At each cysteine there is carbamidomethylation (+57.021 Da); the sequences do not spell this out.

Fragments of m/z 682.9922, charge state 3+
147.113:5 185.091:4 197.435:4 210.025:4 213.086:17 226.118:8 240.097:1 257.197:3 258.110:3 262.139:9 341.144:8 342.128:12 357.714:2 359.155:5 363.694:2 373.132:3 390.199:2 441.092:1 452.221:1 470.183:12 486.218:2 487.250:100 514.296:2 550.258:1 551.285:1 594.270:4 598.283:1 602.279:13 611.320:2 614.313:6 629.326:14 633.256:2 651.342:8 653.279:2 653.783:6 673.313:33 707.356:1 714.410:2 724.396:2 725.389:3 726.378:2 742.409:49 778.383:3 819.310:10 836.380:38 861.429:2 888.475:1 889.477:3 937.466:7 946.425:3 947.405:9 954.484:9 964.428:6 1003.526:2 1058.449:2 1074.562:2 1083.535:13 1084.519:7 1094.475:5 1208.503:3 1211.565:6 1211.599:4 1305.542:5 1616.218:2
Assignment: KKAGEDIPDEQYADPQDK
Match confidence: 99%
Other contenders: nothing close
Modified residues: none
Chemical formula: C87H135N23O34
Calculated monoisotopic mass: 2045.9542 Da
Share of listed intensity explained: 78%
Bonds covered: 14 of 17
Organism: Sordaria macrospora
Neutral mass: 2045.955 Da
Fragment ions:
y1 147.113
internal-PD-CO 185.091
internal-PD 213.086
internal-PQ 226.118
internal-EQ-H2O 240.097
b2 257.197
internal-EQ 258.110
y2 262.139
internal-DPQ 341.144
internal-PDE 342.128
internal-DEQ 373.132
y3 390.199
y4 487.250
b5 514.296
y5 602.279
b6-H2O 611.320
b6 629.326
y11++ 653.279
y6 673.313
a7 714.410
b7-H2O 724.396
b7-NH3 725.389
b7 742.409
y7 836.380
b9-NH3 937.466
y8-H2O 946.425
y8-NH3 947.405
b9 954.484
y8 964.428
b10 1083.535
y10 1208.503
b11 1211.599
y11 1305.542

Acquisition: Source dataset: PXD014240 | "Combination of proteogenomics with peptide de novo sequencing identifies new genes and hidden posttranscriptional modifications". The biological material was derived from Sordaria macrospora. The sample: strain: R19027 (wild type); genotype: wild type; genome: PRJNA391581; material: mycelium; time: 7 days; medium: BMM liquid medium; method: trypsin digestion, pH 8. Digestion enzyme: trypsin.